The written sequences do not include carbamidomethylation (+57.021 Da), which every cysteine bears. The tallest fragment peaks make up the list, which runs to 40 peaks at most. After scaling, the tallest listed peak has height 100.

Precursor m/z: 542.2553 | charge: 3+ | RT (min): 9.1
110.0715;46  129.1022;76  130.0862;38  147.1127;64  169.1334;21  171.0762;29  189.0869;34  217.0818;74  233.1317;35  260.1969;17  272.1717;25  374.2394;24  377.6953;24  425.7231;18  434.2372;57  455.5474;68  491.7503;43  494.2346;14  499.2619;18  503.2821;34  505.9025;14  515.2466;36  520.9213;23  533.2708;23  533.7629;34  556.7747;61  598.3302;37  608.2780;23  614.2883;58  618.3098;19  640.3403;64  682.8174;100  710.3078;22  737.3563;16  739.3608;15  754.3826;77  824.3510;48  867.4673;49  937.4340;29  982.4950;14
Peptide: M(ox)LHDN(deam)RNEPTQPR 90% / M(ox)LHDNRN(deam)EPTQPR 5%
The site of the modification is ambiguous.
Calculated mass: 1623.7424 Da; Matched intensity: 32%; Bond coverage: 7 of 12; Taxon: Homo sapiens; Precursor neutral mass: 1623.744 Da
Peak assignments (best match):
272.1717  y2
598.3302  y5
499.2619  y8 2+
556.7747  y9 2+
614.2883  y10 2+
682.8174  y11 2+
455.5474  y11 3+
739.3608  y12 2+
233.1317  a2
520.9213  precursor-CH4SO 3+
110.0715  immonium H

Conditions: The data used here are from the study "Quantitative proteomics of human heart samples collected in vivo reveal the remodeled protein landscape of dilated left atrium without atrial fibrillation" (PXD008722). Derived from Homo sapiens. The sample: material: right atrium biopsy; clinical group: mitral valve regurgitation; fraction: 1. Protease used: trypsin. Run on Q Exactive, fragmented with HCD.